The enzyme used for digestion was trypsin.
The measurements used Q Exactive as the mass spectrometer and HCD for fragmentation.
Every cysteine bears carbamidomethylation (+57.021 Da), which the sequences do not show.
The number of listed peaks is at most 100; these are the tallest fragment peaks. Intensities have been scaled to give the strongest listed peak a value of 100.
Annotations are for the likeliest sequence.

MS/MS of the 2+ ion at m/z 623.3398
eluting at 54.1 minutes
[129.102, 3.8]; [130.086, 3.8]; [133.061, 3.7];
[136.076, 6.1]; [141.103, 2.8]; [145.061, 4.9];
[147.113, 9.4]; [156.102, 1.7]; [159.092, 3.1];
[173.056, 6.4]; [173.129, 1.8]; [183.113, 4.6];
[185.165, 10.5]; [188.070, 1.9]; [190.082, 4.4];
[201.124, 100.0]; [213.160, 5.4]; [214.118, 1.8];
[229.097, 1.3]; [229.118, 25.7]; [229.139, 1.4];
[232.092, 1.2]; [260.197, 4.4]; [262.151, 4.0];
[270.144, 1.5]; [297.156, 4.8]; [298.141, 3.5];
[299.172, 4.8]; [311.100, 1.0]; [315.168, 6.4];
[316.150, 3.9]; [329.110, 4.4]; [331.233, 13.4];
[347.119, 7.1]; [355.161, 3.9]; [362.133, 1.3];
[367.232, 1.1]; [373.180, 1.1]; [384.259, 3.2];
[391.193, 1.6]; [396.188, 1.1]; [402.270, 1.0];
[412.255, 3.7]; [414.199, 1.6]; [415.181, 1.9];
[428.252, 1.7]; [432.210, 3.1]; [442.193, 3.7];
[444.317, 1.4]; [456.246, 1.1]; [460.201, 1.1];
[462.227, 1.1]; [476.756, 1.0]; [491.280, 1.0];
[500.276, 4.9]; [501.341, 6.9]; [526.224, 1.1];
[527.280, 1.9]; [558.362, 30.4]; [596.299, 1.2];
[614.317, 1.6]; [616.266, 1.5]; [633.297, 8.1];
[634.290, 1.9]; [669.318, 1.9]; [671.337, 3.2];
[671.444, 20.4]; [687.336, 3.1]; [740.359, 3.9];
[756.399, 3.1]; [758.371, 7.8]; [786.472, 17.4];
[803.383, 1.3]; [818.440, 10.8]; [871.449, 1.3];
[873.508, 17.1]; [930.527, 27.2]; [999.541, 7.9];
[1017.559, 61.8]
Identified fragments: 201.12 a2 | 1017.56 y11 | 558.36 y6 | 930.53 y10 | 229.12 b2 | 671.44 y7 | 786.47 y8 | 873.51 y9 | 331.23 y3 | 147.11 y1 | 999.54 y11-H2O | 347.12 int. SGSD | 501.34 y5 | 500.28 y11-H2O²⁺ | 145.06 int. SG | 299.17 int. GGIA | 260.20 y2 | 355.16 b4-H2O | 316.15 b3 | 129.10 y1-H2O | 130.09 y1-NH3 | 442.19 b5-H2O | 298.14 b3-H2O | 432.21 a5 | 428.25 y9-H2O²⁺ | 444.32 y4 | 232.09 int. SGS | 460.20 b5
Candidate: DLSGSDLGGIAIK
P(correct): 0.99
Modified residues: none | Formula: C53H92N14O20 | Precursor mass error: +3.1 ppm | Share of listed intensity explained: 72% | Bonds covered: 11 of 12 | Precursor neutral mass: 1244.665 Da